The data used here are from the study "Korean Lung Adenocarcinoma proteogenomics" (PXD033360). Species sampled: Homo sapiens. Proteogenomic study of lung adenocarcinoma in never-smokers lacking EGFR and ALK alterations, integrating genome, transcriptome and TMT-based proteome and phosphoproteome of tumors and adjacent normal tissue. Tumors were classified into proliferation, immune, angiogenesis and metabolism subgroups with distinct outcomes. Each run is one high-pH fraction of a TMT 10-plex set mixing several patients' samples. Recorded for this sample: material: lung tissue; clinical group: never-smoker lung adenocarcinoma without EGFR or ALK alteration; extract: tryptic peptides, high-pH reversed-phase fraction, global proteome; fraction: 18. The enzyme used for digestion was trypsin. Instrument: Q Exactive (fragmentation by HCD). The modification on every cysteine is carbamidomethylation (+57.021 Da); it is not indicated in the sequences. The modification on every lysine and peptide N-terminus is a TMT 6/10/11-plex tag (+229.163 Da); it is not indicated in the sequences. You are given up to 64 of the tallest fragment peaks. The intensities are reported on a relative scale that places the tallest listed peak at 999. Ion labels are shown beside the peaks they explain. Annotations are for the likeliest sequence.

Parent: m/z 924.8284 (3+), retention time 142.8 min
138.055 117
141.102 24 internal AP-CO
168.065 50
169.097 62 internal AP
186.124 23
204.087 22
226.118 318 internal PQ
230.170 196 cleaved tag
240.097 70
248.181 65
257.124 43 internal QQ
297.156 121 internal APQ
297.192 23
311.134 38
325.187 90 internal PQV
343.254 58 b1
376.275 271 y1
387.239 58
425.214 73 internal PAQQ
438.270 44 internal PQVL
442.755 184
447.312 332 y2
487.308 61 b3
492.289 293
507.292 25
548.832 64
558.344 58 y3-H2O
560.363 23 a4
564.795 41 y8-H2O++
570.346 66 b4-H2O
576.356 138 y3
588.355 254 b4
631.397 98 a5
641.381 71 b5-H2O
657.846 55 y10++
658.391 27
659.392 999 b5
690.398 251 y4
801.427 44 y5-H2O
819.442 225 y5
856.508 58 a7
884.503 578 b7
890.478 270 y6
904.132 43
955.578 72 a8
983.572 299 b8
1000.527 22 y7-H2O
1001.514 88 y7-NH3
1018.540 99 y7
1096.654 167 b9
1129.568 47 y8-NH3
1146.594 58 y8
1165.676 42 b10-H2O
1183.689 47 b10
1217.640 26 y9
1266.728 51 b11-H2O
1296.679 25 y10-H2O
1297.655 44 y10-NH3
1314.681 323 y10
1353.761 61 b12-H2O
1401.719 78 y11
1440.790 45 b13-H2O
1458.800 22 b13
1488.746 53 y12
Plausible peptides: {"LGSTAPQVLSTSSPAQQAENEAK": "99%"}
Precursor mass error: -2.6 ppm
Bonds covered: 20 of 22
Protein: NSFL1 cofactor p47 (NSFL1C, Q9UNZ2)
Organism: Homo sapiens
Residues whose order the peaks leave open: G2-S3, P6-Q7